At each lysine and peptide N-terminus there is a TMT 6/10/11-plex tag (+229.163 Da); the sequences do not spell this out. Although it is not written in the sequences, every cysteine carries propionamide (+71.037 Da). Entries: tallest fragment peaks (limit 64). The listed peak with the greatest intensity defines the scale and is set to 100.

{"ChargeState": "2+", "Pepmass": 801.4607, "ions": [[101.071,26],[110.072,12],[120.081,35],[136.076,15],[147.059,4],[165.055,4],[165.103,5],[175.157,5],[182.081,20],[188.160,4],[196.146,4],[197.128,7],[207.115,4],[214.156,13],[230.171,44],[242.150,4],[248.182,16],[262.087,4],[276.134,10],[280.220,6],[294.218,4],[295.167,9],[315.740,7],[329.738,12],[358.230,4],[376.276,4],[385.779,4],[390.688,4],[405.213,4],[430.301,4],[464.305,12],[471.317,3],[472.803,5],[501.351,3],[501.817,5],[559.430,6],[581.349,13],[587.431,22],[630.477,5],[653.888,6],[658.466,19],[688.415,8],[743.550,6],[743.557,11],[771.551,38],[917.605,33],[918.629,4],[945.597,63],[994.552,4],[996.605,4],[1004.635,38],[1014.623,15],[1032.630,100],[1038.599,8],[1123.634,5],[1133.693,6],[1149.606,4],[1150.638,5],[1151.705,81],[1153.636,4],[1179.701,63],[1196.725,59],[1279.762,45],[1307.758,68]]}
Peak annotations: 182.081 y1 +Y | 295.167 y2 +I | 587.431 b1 +K | 658.466 b2 +A | 771.551 b3 +L | 945.597 b4 +C | 1032.630 b5 +S | 1179.701 b6 +F | 1307.758 b7 +Q | 405.213 y3-H2O | 1014.623 b5-H2O | 581.349 b6-H2O²⁺ | 559.430 a1 | 630.477 a2 | 743.557 a3 | 917.605 a4 | 1004.635 a5 | 1151.705 a6 | 1279.762 a7 | 214.156 int QI-CO | 242.150 int QI | 262.087 int CS | 276.134 int FQ | 101.071 imm(Q) | 120.081 imm(F) | 136.076 imm(Y) | 230.171 whole tag
What it could be: {"KALCSFQIY": "very strong, 99%"}
Elemental formula: C69[13C]8H122N14[15N]2O18S
Monoisotopic mass: 1600.9053 Da
Bonds covered: 8 of 8
Residues whose order the peaks leave open: none

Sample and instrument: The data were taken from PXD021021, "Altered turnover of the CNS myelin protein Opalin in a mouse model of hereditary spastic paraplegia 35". The material is from Mus musculus. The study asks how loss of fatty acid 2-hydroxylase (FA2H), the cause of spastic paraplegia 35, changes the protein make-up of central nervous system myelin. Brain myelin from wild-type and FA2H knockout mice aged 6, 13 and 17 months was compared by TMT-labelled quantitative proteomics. The sample: material: brain myelin; mixed conditions: wild type and FA2H knockout at 6, 13 and 17 months. Protease: trypsin. Acquisition was done on LTQ Orbitrap Velos. Multiply charged fragments may be listed at their singly charged m/z, since the data were charge-deconvoluted.